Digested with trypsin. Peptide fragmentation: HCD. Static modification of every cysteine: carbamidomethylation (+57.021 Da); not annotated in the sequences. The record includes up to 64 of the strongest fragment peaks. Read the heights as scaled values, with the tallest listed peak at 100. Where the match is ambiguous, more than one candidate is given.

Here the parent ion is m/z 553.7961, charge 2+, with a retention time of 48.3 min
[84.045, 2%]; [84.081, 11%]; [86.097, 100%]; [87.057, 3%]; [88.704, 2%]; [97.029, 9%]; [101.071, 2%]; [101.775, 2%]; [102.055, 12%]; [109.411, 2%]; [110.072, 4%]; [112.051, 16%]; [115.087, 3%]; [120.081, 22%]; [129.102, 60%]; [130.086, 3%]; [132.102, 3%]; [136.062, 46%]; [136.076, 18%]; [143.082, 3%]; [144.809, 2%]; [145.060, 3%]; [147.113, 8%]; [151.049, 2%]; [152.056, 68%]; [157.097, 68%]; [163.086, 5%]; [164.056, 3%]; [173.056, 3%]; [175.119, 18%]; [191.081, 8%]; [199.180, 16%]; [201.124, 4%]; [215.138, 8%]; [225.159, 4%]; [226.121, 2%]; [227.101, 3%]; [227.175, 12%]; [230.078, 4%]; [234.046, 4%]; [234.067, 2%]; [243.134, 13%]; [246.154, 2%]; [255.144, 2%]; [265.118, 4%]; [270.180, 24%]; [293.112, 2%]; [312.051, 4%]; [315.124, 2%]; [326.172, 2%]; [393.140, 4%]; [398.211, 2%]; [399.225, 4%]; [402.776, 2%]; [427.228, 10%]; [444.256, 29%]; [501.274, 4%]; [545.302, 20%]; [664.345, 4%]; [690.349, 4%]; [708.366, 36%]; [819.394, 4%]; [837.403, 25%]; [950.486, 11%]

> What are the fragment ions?
y1 +R = 175.119; y2 +A = 246.154; y4 +PT = 444.256; y5 +T = 545.302; y6 +Y = 708.366; y7 +E = 837.403; y8 +L = 950.486; b1 +(+43.01)-L = 157.097; b2 +L = 270.180; b3 +E = 399.225; y4-NH3 = 427.228; y6-H2O = 690.349; y7-H2O = 819.394; a1 = 129.102; int LE-CO = 215.138; int LE = 243.134; int YT = 265.118; int EY = 293.112; imm. E-H2O = 84.045; imm. L/I = 86.097; imm. E = 102.055; imm. Y = 136.076

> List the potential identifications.
(+43.01)-LLEYTPTAR
Match probability: 99%

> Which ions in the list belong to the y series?
y1, y2, y4, y5, y6, y7 and y8.

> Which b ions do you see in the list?
b1, b2 and b3.

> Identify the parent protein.
Glycogen synthase kinase-3 beta (GSK3B, P49841), residues 320 to 328.